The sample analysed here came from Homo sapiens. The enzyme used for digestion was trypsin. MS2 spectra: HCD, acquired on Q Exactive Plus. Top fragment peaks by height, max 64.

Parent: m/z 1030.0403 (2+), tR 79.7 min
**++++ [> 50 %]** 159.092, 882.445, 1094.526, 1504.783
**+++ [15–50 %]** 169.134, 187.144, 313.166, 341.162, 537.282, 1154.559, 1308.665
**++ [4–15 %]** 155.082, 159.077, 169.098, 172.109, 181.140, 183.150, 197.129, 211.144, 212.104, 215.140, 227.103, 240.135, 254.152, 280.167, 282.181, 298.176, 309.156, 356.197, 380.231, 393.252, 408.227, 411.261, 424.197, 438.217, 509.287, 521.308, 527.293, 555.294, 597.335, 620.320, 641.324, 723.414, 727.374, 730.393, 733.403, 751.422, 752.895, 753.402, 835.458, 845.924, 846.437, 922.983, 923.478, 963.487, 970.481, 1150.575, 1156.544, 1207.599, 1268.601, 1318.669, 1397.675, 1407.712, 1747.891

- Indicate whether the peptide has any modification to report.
  Yes. Modification list: a heavy SILAC label on R19.

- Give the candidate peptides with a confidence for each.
  TLPGWPVTLPDPGMSLTDR[Label:13C(6)]
Confidence in the match: firm
Alternative assignments: nothing close

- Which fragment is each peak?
  int. PG 155.082, Imm-W 159.092, y1 181.140, int. LP-CO 183.150, a2 187.144, b2-H2O 197.129, int. LP 211.144, b2 215.140, int. PVT-H2O 280.167, int. PVT 298.176, int. PGW 341.162, int. PVTL 411.261, int. PGWP 438.217, b5-H2O 537.282, b5 555.294, y5 597.335, b7-H2O 733.403, b7 751.422, y14^2+ 752.895, y14^2+ isotope 753.402, y15^2+ 845.924, y8 882.445, y17^2+ 922.983, y17^2+ isotope 923.478, y10 1094.526, y11 1207.599, y12 1308.665, y13 1407.712, y14 1504.783, y16 1747.891

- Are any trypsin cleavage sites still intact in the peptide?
  No site was missed.

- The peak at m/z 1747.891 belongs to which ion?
  The ion y16 accounts for m/z 1747.891: the last 16 residues (GWPVTLPDPGMSLTDR), charge 1+.

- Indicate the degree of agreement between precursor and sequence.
  The error is +5.3 ppm relative to the theoretical m/z of 1030.0348.